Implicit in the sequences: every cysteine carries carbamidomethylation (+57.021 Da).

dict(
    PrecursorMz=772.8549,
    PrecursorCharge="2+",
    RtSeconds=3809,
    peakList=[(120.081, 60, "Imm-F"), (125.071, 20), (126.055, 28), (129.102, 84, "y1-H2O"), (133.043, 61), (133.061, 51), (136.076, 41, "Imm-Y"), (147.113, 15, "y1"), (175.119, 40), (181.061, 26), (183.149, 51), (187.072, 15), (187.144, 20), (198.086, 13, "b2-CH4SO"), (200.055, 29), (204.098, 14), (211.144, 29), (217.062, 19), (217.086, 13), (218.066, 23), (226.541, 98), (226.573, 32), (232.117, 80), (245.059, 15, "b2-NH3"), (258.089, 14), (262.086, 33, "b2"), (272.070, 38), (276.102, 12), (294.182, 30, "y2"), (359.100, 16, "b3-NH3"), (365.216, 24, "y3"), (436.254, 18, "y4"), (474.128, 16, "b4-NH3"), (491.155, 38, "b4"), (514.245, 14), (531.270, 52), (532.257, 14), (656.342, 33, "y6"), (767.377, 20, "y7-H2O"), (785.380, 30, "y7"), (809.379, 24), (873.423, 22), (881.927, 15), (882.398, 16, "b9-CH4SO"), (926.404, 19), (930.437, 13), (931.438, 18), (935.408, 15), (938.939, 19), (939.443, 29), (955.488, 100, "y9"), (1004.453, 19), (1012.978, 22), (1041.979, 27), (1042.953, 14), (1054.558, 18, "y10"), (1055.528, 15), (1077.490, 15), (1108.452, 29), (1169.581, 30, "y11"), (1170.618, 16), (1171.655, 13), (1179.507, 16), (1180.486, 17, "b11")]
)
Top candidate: M[+15.9949]NNDVGLEGYAAFK
Probability correct: 0.99
Also possible: nothing close
Molecular formula: C67H101N17O23S; Calculated mass: 1543.6977 Da; Precursor error: -1.6 ppm; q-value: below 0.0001; Taxon: Fervidobacterium pennivorans; Peptide ends: one end was not made by the enzyme; Stretches of unproven order: M1-N2, G6-L7, G9-Y10

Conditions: Organism: Fervidobacterium pennivorans DSM 9078. The protease used was trypsin. Source instrument: Orbitrap Exploris 480.